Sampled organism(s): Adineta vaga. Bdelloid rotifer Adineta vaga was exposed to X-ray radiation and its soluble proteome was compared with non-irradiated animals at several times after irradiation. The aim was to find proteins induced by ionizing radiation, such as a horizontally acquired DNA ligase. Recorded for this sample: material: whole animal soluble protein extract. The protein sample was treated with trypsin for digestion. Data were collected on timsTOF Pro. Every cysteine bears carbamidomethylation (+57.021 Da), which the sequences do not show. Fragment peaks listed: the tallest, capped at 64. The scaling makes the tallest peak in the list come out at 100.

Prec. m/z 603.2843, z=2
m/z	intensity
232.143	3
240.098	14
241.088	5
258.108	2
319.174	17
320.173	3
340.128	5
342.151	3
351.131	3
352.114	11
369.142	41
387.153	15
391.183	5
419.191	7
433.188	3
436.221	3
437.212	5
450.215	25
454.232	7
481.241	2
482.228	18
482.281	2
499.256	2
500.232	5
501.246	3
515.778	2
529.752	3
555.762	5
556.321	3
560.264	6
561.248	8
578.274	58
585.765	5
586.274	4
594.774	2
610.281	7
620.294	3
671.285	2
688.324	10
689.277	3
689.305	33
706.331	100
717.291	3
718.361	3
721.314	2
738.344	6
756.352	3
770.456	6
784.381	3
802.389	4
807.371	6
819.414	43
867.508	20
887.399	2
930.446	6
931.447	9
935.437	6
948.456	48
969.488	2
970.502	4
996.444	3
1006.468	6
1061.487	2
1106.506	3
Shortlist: unknown